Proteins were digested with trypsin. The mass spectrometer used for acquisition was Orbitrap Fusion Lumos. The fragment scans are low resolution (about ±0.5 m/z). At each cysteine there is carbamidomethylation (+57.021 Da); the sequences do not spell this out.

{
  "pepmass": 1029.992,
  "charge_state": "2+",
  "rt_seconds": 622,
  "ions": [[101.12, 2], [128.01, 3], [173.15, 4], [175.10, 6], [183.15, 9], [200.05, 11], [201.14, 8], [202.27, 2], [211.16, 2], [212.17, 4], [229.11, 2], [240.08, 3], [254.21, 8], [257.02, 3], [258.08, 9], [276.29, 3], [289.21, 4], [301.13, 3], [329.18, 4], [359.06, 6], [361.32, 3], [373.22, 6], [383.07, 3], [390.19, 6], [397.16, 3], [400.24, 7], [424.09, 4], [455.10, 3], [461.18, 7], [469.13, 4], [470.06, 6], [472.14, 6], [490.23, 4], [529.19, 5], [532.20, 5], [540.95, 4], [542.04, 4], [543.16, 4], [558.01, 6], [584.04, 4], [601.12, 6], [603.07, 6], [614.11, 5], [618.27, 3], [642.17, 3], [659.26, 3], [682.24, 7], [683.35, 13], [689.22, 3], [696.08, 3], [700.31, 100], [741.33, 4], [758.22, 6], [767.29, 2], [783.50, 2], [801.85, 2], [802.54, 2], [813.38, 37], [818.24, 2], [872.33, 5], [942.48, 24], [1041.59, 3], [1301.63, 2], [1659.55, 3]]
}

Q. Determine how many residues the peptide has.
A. A total of 19 residues.

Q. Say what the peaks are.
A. {"y1+ +R": 175.10, "y3+ +NT": 390.19, "y4+ +A": 461.18, "y5+ +A": 532.20, "y7+ +PA": 700.31, "y8+ +L": 813.38, "y9+ +E": 942.48, "y10+ +V": 1041.59, "y12+ +ME": 1301.63, "b4+": 400.24, "b5+ +E": 529.19, "b7+ +ND": 758.22, "y2-H2O+": 258.08, "y3-NH3+": 373.22, "y7-H2O+": 682.24, "y7-NH3+": 683.35, "b2-H2O+": 183.15, "b3-H2O+": 254.21, "b4-NH3+": 383.07, "b7-NH3+": 741.33, "b8-NH3+": 872.33, "a2+": 173.15}

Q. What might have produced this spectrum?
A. VTAQENDMEVELPAAANTR
Confidence: 99%
Other contenders: none in contention

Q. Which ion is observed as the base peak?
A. m/z 700.31 is y7+: the last 7 residues (PAAANTR), charge 1+.

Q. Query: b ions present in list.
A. b4, b5 and b7.

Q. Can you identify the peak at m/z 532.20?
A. m/z 532.20 represents y5+, namely the last 5 residues (AANTR), charge 1+.